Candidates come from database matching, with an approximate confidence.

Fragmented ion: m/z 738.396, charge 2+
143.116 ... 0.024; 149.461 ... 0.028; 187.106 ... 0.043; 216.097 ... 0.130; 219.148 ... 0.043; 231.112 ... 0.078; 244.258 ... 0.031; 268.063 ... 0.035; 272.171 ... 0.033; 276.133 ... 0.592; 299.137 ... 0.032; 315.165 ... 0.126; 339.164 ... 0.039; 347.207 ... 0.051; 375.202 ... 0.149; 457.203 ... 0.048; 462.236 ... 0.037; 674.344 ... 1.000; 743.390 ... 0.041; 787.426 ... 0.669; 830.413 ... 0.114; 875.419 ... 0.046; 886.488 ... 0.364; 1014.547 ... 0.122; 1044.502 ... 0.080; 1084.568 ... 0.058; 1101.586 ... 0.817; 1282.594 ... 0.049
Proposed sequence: unassigned

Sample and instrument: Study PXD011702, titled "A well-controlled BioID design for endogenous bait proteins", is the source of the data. Source species: Homo sapiens. The sample: strain: HCT116; material: cells; treatment: doxorubicin and biotin; dose: doxorubicin 1 µM; biotin 50 µM; time: 24 h; medium: McCoy's 5A with dialyzed FBS; extract: streptavidin enrichment of biotinylated proteins. Protein digestion was performed with trypsin. Instrument: Q Exactive. These are deconvoluted peaks, so an ion of higher charge, the precursor included, can appear at its 1+ m/z.